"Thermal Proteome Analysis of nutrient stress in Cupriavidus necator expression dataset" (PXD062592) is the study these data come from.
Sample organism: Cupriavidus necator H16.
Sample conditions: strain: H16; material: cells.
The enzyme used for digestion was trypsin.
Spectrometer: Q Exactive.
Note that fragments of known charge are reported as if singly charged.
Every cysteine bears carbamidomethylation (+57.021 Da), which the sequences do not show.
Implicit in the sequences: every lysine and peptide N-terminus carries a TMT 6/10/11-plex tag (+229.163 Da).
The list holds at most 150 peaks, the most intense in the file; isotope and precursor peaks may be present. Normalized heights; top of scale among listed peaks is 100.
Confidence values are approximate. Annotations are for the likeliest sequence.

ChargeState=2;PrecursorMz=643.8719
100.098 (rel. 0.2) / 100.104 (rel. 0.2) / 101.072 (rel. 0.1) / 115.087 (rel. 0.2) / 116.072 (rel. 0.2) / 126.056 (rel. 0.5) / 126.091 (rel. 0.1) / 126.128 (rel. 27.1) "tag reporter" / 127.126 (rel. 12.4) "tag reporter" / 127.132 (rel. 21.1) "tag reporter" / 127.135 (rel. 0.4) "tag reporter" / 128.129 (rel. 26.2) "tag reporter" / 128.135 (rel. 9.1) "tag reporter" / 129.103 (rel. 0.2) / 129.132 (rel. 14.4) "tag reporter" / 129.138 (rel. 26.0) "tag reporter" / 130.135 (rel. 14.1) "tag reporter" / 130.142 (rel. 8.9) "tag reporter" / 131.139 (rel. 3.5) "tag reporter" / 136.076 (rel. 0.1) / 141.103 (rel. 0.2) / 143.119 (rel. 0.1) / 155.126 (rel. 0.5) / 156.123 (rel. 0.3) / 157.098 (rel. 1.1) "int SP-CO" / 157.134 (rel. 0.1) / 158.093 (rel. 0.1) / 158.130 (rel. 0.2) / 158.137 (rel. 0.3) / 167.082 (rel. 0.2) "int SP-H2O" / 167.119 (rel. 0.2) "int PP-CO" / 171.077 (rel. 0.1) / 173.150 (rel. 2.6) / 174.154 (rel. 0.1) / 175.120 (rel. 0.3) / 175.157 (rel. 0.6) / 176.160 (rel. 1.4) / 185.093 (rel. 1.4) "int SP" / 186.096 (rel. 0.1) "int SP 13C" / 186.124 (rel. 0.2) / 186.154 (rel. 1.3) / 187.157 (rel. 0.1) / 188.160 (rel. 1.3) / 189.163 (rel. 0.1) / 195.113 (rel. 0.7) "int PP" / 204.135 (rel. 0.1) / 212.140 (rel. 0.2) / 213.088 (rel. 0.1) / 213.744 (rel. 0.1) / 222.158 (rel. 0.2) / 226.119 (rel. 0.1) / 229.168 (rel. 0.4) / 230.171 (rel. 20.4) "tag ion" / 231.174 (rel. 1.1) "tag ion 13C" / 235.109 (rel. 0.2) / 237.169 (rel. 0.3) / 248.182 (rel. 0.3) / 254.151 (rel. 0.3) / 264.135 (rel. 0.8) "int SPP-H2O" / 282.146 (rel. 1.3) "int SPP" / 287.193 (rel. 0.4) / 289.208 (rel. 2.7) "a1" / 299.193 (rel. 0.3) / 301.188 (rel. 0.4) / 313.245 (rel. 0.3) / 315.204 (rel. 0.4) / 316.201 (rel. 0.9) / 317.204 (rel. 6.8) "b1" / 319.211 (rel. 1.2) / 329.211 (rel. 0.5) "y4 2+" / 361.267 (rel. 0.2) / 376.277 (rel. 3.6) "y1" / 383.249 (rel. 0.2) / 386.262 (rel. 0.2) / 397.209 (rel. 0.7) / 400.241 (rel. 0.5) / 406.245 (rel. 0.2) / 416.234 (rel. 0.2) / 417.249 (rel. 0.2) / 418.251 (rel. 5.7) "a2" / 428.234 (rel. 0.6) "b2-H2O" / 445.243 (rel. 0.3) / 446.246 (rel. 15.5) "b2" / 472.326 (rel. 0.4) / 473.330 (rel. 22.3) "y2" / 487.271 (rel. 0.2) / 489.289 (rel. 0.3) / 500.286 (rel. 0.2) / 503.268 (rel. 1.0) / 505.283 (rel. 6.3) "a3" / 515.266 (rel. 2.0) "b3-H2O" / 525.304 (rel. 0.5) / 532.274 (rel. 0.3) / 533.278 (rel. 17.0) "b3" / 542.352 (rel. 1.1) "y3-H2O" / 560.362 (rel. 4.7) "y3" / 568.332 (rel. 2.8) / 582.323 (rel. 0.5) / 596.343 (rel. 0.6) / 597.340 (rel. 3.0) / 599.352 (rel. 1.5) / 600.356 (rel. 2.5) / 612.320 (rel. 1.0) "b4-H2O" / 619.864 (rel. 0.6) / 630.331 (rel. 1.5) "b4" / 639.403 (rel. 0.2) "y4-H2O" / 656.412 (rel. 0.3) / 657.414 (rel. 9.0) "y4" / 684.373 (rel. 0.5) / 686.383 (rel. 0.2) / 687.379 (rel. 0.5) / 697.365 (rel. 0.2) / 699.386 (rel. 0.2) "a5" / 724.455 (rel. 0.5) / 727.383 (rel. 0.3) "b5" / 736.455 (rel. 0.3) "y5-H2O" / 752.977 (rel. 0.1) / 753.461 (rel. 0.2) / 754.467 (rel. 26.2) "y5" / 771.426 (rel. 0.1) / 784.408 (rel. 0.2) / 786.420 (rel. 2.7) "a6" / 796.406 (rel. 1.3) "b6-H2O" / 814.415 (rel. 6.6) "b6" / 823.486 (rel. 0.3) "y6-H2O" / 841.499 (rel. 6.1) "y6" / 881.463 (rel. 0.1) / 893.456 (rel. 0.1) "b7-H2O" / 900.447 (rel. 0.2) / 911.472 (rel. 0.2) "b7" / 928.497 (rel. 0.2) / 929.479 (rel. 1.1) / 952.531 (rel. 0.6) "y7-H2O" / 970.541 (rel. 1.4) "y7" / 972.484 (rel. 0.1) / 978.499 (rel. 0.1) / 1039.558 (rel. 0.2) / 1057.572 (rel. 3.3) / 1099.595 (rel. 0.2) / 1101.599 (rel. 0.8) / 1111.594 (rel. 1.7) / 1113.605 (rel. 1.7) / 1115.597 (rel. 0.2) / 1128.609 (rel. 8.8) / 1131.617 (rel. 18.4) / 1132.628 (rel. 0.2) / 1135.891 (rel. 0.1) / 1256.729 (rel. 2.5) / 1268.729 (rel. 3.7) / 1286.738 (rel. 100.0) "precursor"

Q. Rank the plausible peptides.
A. SESPPSPK
Confidence: 99%
Other contenders: none

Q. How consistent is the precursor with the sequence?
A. The deviation from the calculated m/z of 643.8715 is +0.7 ppm.

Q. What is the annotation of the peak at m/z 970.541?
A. Peak m/z 970.541 -> y7: the last 7 residues (ESPPSPK), charge 1+.

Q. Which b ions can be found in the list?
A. b1, b2, b3, b4, b5, b6 and b7.

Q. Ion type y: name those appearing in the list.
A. y1, y2, y3, y4, y5, y6 and y7.